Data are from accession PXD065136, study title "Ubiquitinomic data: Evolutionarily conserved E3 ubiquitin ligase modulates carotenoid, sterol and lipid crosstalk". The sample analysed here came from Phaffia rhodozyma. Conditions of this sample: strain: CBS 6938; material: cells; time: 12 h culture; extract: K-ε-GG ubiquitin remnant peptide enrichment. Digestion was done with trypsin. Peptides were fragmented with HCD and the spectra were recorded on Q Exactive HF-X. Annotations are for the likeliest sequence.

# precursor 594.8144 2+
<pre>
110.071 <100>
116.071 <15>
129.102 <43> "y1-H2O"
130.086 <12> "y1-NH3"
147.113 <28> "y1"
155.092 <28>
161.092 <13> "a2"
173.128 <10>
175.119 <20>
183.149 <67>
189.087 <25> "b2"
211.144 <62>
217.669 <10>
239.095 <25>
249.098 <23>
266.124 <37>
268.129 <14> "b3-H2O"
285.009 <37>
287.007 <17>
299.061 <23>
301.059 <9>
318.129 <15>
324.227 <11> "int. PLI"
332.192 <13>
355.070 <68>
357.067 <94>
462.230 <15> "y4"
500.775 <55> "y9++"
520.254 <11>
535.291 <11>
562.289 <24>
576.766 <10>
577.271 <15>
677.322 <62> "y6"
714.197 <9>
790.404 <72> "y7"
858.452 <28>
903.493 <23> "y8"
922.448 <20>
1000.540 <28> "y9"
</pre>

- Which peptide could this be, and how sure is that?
  STPLISQSNNK
Estimated confidence: 0.99

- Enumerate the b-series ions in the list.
  b2.